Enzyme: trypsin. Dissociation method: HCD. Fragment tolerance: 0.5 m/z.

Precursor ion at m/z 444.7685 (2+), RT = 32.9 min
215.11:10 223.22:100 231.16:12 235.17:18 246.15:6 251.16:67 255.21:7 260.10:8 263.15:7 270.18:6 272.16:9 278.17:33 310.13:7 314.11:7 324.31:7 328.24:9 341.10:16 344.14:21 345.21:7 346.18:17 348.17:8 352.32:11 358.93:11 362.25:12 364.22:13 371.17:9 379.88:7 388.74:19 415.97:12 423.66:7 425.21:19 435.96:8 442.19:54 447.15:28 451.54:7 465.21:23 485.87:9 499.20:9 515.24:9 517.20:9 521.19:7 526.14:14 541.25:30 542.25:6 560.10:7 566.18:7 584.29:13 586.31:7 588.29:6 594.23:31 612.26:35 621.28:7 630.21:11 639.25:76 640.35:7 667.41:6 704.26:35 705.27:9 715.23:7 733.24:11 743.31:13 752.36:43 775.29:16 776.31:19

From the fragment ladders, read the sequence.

The precursor, m/z 444.7685 with charge state 2+, has neutral mass 887.522 Da.

Reading the y ions from the C-terminus, with water plus a proton (19.018) as the start:
y2 272.16: +253.14 = a gap that could be P + R
y3 371.17: +99.01 = V
y4 442.19: +71.02 = A
y5 541.25: +99.06 = V
y6 704.26: +163.01 = Y
y7 775.29: +71.03 = A
Last y ion to MH+: 113.24 = L/I

Take a proton (1.007) as the start and read the b series from the N-terminus:
b ion 348.17: +347.16 = a gap of unknown composition
b ion 447.15: +98.98 = V

What the steps support is LAYVAV<253.14>; they leave the rest open. I and L are not distinguished.

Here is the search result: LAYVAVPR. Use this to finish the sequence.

253.14 Da is PR, whose residues add up to 253.154.
Calculated mass 887.523 Da; observed 887.522 Da.

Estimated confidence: firm, 99%
Peak labels:
- y2, 272.16
- b3, 348.17
- y3, 371.17
- y4-NH3, 425.21
- y4, 442.19
- b4, 447.15
- y5, 541.25
- y5 isotope, 542.25
- y6, 704.26
- y6 isotope, 705.27
- y7, 775.29